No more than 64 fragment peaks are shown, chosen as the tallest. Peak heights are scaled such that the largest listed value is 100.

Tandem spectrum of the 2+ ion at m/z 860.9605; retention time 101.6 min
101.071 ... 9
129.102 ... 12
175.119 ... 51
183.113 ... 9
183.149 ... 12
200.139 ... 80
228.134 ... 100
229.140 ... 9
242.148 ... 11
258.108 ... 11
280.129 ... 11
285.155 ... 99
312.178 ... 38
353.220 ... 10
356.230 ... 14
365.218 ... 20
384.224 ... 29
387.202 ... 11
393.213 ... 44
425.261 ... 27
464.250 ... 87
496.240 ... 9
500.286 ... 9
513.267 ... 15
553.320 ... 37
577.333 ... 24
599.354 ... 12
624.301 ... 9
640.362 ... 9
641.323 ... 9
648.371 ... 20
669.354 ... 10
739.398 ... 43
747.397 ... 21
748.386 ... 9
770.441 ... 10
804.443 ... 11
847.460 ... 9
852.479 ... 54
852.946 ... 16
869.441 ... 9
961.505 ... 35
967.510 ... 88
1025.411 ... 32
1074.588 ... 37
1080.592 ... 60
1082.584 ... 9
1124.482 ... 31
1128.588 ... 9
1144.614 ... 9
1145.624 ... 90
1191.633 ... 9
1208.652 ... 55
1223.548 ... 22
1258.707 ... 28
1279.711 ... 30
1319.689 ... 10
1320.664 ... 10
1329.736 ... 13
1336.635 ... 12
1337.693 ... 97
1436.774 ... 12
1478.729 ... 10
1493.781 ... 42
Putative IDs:
  NLGVEQIDLWQLHR	very strong
Chemical formula: C77H121N23O22; Mass error: +0.5 ppm; Explained intensity: 60%; Backbone bonds with an ion: 12 of 13
Labelled peaks:
101.071,immonium Q
175.119,y1
200.139,a2
228.134,b2
242.148,internal-QI
258.108,internal-EQ
285.155,b3
312.178,y2
356.230,a4
384.224,b4
425.261,y3
496.240,b5-NH3
513.267,b5
553.320,y4
624.301,b6-NH3
641.323,b6
669.354,y10^2+
739.398,y5
747.397,y12^2+
852.479,y6
869.441,b8
967.510,y7
1080.592,y8
1191.633,y9-NH3
1208.652,y9
1319.689,y10-H2O
1320.664,y10-NH3
1337.693,y10
1436.774,y11
1493.781,y12
Probable co-eluting peptide: FPAALVVGEEAYDADR (2+), giving b4 387.202, b5 500.286, b6 599.354, y9 1025.411, y10 1124.482, y11 1223.548, y12 1336.635

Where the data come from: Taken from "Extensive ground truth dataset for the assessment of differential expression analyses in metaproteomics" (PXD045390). For digestion, trypsin was used. Acquired on Orbitrap Exploris 480 with HCD.